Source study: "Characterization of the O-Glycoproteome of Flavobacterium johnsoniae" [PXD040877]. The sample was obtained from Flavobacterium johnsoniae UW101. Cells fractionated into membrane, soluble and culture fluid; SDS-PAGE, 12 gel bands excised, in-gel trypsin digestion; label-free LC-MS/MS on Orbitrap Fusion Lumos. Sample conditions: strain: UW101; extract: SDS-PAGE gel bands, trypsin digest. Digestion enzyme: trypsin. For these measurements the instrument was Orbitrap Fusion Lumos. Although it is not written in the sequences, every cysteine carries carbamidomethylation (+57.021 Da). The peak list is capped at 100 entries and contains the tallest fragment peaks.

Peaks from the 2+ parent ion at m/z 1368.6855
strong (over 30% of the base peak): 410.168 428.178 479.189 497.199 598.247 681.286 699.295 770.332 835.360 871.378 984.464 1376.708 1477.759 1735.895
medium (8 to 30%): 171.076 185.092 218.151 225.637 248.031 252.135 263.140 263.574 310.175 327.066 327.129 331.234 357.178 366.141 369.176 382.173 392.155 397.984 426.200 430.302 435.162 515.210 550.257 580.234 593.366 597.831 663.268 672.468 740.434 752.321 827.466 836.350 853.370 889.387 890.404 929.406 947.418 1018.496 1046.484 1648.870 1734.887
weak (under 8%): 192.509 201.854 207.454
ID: [Gln->pyro-Glu]-QNTTSTTATISGLTPSTTYSFYVIAK [99%]
Explained intensity: 61%
Backbone bonds with an ion: 13 of 25
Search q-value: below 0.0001
Protein match: Endonuclease I (Fjoh_4721, A5FAP8)
Protein's organism: Flavobacterium johnsoniae
Ion assignments: 185.092 PS internal, 218.151 y2, 263.140 YV internal, 327.129 b3, 331.234 y3, 410.168 b4-H2O, 428.178 b4, 430.302 y4, 497.199 b5-H2O, 515.210 b5, 593.366 y5, 598.247 b6-H2O, 699.295 b7-H2O, 740.434 y6, 770.332 b8-H2O, 827.466 y7, 871.378 b9-H2O, 889.387 b9, 984.464 b10-H2O, 1376.708 y12, 1477.759 y13, 1734.887 y16, 1735.895 y16 iso1